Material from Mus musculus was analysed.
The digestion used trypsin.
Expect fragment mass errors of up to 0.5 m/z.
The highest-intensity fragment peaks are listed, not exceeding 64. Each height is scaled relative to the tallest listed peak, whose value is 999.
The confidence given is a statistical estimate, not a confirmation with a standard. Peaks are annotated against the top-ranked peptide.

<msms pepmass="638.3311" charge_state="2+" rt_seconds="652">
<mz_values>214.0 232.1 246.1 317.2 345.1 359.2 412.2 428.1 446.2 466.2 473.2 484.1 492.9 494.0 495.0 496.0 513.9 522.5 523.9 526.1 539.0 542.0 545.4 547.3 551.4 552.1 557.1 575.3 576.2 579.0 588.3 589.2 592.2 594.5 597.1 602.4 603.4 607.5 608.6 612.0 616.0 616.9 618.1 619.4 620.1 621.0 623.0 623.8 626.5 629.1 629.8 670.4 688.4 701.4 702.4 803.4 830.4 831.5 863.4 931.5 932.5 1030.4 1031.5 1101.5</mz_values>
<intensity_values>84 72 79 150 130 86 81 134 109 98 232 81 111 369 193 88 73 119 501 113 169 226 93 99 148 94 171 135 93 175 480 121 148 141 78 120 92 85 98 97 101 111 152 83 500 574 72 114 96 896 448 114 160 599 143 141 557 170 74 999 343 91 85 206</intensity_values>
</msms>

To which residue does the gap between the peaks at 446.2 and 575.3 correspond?
The two peaks differ by 129.1; this matches glutamate (E), residue mass 129.0.

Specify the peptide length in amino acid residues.
A total of 12 residues.

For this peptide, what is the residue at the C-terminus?
That is arginine (R).

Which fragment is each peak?
y2 +AR at 246.1, y3 +I at 359.2, y4 +N at 473.2, y5 +D at 588.3, y6 +L at 701.4, y7 +E at 830.4, y8 +T at 931.5, y10²⁺ +GL at 551.4, b3 +SSG at 232.1, b4 +L at 345.1, b5 +T at 446.2, b6 +E at 575.3, b7 +L at 688.4, b8 +D at 803.4, b10 +NI at 1030.4, y9-H2O²⁺ at 513.9, b3-H2O at 214.0, b6-H2O at 557.1, a4 at 317.2, y10 or b11 at 1101.5, prec-H2O²⁺ at 629.1, y5+i at 589.2, y6+i at 702.4, y7+i at 831.5, y8+i at 932.5

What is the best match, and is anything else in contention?
SSGLTELDNIAR
Match confidence: 99%

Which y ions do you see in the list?
y2, y3, y4, y5, y6, y7, y8 and y10.

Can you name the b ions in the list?
b3, b4, b5, b6, b7, b8 and b10.

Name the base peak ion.
m/z 931.5 represents y8, namely the last 8 residues (TELDNIAR), charge 1+.